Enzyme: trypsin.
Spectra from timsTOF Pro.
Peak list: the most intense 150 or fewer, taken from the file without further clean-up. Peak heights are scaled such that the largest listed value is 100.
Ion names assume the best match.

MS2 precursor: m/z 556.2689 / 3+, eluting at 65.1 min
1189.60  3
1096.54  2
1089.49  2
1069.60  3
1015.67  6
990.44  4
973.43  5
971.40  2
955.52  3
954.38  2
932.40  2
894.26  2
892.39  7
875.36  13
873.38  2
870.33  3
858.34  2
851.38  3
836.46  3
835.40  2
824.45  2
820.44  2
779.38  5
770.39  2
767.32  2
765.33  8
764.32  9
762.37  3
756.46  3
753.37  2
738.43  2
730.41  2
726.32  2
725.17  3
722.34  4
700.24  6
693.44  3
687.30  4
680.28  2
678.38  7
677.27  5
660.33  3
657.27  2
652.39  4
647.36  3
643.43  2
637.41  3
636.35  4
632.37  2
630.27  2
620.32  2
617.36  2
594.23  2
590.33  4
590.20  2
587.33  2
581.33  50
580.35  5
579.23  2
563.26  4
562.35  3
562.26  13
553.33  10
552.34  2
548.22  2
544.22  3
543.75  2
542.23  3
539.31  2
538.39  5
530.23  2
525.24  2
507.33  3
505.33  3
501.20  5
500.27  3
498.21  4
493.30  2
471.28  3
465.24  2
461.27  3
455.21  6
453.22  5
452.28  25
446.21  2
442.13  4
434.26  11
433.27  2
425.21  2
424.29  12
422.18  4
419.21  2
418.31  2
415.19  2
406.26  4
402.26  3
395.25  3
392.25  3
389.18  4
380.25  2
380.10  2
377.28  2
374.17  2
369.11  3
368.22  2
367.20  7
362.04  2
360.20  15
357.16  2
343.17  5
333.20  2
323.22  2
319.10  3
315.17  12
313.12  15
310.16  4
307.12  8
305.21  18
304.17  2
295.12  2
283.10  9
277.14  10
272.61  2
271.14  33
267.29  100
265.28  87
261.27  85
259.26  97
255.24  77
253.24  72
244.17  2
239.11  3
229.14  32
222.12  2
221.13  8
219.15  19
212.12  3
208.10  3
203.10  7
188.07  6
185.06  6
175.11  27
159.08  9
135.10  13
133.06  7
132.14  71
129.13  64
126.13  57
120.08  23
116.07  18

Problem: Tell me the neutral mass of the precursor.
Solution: Neutral mass: 1665.785 Da; formula: (m/z − 1.00728) × 3.

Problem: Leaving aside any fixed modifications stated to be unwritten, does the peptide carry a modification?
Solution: Yes: a TMTpro tag on the N-terminus.

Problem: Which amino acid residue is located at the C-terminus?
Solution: Arginine, R.

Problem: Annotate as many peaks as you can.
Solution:
360.20	y3
562.26	y5
764.32	y7
543.75	y10^2+
452.28	b1
581.33	b2
678.38	b3
343.17	y3-NH3
424.29	a1
553.33	a2
120.08	Imm-F
126.13	reporter ion
129.13	reporter ion
132.14	reporter ion
563.26	y5 isotope
765.33	y7 isotope

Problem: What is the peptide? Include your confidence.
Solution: [+304.2071]-FEPPQSDSDGQR
Probability: 99%